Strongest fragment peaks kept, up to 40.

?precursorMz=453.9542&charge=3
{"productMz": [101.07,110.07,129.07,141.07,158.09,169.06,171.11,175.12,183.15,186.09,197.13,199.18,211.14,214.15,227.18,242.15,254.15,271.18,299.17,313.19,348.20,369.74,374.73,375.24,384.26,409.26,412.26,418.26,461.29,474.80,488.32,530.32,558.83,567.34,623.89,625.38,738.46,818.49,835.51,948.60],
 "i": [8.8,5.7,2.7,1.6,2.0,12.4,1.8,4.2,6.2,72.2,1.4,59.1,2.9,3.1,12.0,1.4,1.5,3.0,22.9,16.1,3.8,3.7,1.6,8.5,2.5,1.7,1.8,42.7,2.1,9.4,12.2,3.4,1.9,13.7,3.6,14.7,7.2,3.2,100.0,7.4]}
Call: LLGQIPLHISLR (firm)
Intensity explained: 96%
From protein: Iron-sulfur cluster carrier protein (apbC, A0A6L9JHI3)
Protein positions: 310-321
Residues the ladder does not order: G3-Q4, S10-L11
Peak identities: y1 175.12; y3 375.24; y4 488.32; y5 625.38; y5++ 313.19; y6 738.46; y6++ 369.74; y7 835.51; y7++ 418.26; y8 948.60; y8++ 474.80; y10++ 567.34; y11++ 623.89; b2 227.18; b4 412.26; y1-NH3 158.09; y2-NH3 271.18; y7-NH3 818.49; y7-H2O++ 409.26; y9-NH3++ 530.32; y10-NH3++ 558.83; a2 199.18; a4 384.26; internal-LG 171.11; internal-IP-CO 183.15; internal-GQ 186.09; internal-IP 211.14; internal-QI-CO 214.15; internal-QI 242.15; internal-LGQ 299.17; internal-PLH 348.20; internal-IPLH 461.29; imm. Q 101.07; imm. H 110.07

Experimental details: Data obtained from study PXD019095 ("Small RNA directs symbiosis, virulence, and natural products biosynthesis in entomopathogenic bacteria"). Taxonomy: Photorhabdus laumondii. Enzymatic digestion was performed using trypsin. Instrument used: Q Exactive.